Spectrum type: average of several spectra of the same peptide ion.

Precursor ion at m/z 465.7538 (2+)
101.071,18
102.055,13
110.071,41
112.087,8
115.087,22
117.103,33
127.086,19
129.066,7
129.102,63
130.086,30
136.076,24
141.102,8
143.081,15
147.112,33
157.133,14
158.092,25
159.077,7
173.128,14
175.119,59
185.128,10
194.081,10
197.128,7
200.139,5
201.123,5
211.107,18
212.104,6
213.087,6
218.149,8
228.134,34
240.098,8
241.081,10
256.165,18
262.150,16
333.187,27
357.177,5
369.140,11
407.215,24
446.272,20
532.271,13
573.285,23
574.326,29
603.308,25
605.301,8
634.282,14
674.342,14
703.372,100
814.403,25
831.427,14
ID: VQEQLASR (confidence 99%)
Modifications: none
Intensity explained: 49%
Cleavages seen: 7 of 7
Organism: Escherichia coli
Fragment ions:
101.071,imm. Q
102.055,imm. E
112.087,imm. R-NH3
157.133,internal-LA-CO
158.092,y1-NH3
159.077,internal-AS
175.119,y1
185.128,internal-LA
200.139,a2
211.107,b2-NH3
228.134,b2
262.150,y2
333.187,y3
357.177,b3
407.215,y7-H2O 2+
446.272,y4
574.326,y5
703.372,y6
814.403,y7-NH3
831.427,y7

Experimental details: organism=Escherichia coli. Tandem mass spectra were obtained by HCD.